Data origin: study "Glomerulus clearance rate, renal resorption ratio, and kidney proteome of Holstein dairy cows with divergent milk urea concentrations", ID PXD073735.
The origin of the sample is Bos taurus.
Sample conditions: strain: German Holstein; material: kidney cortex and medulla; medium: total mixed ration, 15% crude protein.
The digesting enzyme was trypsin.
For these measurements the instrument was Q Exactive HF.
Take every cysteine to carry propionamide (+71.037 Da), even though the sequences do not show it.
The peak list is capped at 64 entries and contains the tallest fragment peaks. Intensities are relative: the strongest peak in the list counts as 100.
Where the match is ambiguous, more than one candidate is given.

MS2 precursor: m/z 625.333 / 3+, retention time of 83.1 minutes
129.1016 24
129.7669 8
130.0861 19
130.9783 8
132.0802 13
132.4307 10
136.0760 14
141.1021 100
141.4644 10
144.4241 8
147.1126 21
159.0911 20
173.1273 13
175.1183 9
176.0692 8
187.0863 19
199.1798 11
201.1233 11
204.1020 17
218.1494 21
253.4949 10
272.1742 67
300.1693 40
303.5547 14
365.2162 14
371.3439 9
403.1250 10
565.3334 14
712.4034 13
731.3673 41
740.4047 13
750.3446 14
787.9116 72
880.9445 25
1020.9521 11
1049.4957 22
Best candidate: IWISNGGLADIFTVFAK with a sodium ion in place of a proton (+21.982 Da); the site is not settled
Posterior probability: 90%
Protein: Very long-chain specific acyl-CoA dehydrogenase, mitochondrial (ACADVL, P48818)
Residues: 248-264
Species: Bos taurus
Measured neutral mass: 1872.977 Da
Peak assignments: y15++ 787.9116 | a2 272.1742 | y14++ 731.3673 | b2 300.1693 | y16++ 880.9445 | y1-H2O 129.1016 | b10 1049.4957 | y1 147.1126 | y2 218.1494 | immonium W 159.0911 | y1-NH3 130.0861 | y5 565.3334 | y3 365.2162 | y6 712.4034 | y2-NH3 201.1233